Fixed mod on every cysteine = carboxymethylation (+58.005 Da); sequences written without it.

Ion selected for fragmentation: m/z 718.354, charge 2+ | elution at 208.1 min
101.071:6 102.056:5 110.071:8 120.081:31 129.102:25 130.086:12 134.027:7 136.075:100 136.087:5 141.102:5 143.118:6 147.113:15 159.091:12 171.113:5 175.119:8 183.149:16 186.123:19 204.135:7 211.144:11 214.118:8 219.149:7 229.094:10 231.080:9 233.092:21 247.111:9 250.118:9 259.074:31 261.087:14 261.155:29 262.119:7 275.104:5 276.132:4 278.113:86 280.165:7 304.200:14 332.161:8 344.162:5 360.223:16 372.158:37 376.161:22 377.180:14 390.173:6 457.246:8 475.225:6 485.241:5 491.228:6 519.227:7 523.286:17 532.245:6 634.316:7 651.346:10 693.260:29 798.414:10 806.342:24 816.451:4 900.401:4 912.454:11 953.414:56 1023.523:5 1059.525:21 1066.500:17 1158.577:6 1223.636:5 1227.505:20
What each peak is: y1+ +K at 147.113 | y2+ +G at 204.135 | y3+ +G at 261.155 | y4+ +V at 360.223 | y5+ +Y at 523.286 | y6+ +Q at 651.346 | y7+ +F at 798.414 | y8+ +N at 912.454 | y9+ +F at 1059.525 | b2+ +YN at 278.113 | b3+ +V at 377.180 | y1-H2O+ at 129.102 | y1-NH3+ at 130.086 | y2-H2O+ at 186.123 | y6-NH3+ at 634.316 | b2-NH3+ at 261.087 | a2+ at 250.118 | int(NV) at 214.118 | int(FN) at 262.119 | int(FQ) at 276.132 | int(NFQ) at 390.173 | imm Q at 101.071 | imm F at 120.081 | imm Y at 136.075
Assignment: YNVFNFQYVGGK [0.99]
Theoretical neutral mass: 1434.6932 Da | Intensity explained: 50% | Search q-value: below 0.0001 | Taxon: Callithrix jacchus | Order taken from the database: Y1-N2

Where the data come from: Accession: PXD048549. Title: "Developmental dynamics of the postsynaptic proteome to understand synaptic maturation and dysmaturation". Species in the dataset: Callithrix jacchus and Mus musculus. Protease for the digest: trypsin. Acquisition details: instrument Q Exactive HF-X, fragmentation HCD.